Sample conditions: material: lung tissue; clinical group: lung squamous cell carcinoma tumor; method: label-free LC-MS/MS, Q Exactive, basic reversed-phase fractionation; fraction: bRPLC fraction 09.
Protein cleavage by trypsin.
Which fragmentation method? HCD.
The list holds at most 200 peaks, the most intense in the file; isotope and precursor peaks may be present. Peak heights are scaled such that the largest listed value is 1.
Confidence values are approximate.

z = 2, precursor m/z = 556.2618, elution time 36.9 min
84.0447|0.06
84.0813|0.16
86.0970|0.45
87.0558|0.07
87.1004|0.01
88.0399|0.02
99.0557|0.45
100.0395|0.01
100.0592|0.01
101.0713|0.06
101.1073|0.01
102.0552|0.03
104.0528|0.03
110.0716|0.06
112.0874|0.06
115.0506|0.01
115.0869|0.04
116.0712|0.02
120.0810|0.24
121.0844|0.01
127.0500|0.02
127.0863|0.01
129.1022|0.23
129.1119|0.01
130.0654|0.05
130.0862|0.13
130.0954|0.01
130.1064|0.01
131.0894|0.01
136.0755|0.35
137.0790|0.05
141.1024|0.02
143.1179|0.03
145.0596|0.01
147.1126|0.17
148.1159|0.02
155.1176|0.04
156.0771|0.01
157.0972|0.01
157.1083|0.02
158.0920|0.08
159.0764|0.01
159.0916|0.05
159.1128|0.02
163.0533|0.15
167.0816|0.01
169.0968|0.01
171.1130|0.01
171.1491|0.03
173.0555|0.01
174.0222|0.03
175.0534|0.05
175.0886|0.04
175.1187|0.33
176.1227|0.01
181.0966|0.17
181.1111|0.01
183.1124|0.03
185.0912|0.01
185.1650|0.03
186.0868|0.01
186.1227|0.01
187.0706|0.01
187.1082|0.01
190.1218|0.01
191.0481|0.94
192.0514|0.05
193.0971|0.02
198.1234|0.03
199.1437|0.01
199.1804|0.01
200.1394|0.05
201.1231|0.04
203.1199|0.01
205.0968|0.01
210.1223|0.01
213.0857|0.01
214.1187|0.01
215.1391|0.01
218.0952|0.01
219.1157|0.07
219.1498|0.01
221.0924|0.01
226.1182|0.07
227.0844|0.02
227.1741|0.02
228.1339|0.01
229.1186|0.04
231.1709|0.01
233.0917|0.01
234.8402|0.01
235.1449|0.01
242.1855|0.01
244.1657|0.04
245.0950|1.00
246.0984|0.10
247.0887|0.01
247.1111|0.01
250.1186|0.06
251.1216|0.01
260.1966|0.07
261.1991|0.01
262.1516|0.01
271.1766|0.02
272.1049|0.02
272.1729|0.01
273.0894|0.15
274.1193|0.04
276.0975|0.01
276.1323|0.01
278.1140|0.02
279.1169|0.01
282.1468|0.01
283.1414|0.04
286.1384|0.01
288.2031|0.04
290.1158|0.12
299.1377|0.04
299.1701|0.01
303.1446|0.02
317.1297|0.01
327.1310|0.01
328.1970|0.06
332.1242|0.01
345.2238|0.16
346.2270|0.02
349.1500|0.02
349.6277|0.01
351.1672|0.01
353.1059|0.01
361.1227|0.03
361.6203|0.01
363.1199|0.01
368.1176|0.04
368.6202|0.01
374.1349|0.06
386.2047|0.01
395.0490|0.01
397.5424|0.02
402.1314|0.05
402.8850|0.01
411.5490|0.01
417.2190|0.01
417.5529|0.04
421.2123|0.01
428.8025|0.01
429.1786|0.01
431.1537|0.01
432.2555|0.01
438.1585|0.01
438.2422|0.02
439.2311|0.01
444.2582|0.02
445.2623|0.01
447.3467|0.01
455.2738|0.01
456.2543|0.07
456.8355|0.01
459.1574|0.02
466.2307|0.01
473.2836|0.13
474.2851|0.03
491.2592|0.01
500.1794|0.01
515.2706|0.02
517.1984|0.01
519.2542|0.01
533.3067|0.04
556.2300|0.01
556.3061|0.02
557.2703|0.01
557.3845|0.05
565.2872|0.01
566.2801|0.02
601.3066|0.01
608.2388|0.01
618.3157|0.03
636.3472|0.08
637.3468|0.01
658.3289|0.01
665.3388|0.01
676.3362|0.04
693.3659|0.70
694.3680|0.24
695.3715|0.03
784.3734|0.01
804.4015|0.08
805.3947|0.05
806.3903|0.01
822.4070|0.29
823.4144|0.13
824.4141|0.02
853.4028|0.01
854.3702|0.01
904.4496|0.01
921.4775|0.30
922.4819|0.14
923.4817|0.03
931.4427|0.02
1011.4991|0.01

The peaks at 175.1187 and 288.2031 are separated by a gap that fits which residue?
Taking the difference yields 113.0844, in agreement with leucine or isoleucine (L/I), residue mass 113.0841.

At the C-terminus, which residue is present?
R, arginine.

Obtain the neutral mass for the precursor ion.
The value is 1110.509 Da, the product of (m/z − 1.00728) and 2.

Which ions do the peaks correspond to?
imm. E-H2O (84.0447), imm. L/I (86.0970), imm. L/I M+1 (87.1004), imm. Q (101.0713), imm. E (102.0552), imm. M (104.0528), imm. R-NH3 (112.0874), imm. R (129.1119), imm. Y (136.0755), imm. Y M+1 (137.0790), int. GL-CO (143.1179), y1-H2O (157.1083), y1-NH3 (158.0920), int. EG-CO (159.0764), a1 (163.0533), int. GL (171.1130), y1 (175.1187), y1 M+1 (176.1227), int. QG (186.0868), int. EG (187.0706), b1 (191.0481), b1 M+1 (192.0514), int. GY-CO (193.0971), int. VE-CO (201.1231), int. GY (221.0924), b2-CH4SO (226.1182), int. VE (229.1186), y2-NH3 (271.1766), b2-H2O (272.1049), int. VEG (286.1384), y2 (288.2031), b2 (290.1158), int. QGL (299.1701), y3-NH3 (328.1970), y3 (345.2238), y3 M+1 (346.2270), int. GYQ (349.1500), y4-H2O (455.2738), y4-NH3 (456.2543), y4 (473.2836), y4 M+1 (474.2851), y5 (636.3472), y5 M+1 (637.3468), y6-NH3 (676.3362), y6 (693.3659), y6 M+1 (694.3680), y6 M+2 (695.3715), y7-H2O (804.4015), y7 (822.4070), y7 M+1 (823.4144), y7 M+2 (824.4141), y8-NH3 (904.4496), y8 (921.4775), y8 M+1 (922.4819), y8 M+2 (923.4817)

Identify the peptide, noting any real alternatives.
(+43.01)-M(+15.99)VEGYQGLR
Conf.: very high

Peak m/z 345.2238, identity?
m/z 345.2238 = y3; the last 3 residues (GLR), charge 1+.

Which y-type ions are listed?
y1, y2, y3, y4, y5, y6, y7 and y8.

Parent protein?
Plectin (PLEC, Q15149), residues 308 to 316.